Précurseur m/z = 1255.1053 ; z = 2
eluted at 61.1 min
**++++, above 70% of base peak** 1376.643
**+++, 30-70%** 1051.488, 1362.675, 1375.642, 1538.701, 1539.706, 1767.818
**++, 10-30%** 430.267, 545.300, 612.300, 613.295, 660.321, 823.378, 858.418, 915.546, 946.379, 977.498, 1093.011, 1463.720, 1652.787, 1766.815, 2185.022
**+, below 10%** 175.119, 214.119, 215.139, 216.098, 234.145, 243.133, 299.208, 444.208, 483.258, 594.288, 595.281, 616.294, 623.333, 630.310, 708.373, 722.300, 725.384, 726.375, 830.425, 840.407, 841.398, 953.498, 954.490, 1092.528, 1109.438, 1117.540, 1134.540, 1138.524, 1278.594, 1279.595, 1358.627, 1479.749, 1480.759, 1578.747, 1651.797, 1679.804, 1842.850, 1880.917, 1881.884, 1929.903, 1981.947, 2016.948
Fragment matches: y2 = 234.145, y4 = 430.267, y5 = 545.300, y6 = 660.321, y8 = 830.425, y9 = 977.498, y10 = 1092.528, y12 = 1278.594, y13 = 1375.642, y14 = 1538.701, y15 = 1651.797, y16 = 1766.815, b2 = 243.133, b6 = 630.310, b8 = 858.418, b15 = 1679.804, y13-NH3 = 1358.627, b6-H2O = 612.300, b6-NH3 = 613.295, b7-H2O = 725.384, b7-NH3 = 726.375, b8-H2O = 840.407, b8-NH3 = 841.398, b9-H2O = 953.498, b9-NH3 = 954.490, b10-NH3 = 1117.540, a2 = 215.139, internal NTID = 444.208, y12 M+1 = 1279.595, y13 M+1 = 1376.643, y14 M+1 = 1539.706, y15 M+1 = 1652.787
Assignment: EIATNTIDIYPGEDFGIDDPVSK [0.99]
Explained intensity: 59%
Bond coverage: 14 of 22
Protein: Macrolide export ATP-binding/permease protein MacB (macB, Q7N6F9)
Order taken from the database: E1-I2, A3-T6, G12-E13, G16-I17, P20-V21, S22-K23

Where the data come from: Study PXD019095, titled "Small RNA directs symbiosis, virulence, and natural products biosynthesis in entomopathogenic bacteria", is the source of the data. Sample origin: Photorhabdus laumondii. Protein digestion was performed with trypsin. Which instrument? Q Exactive.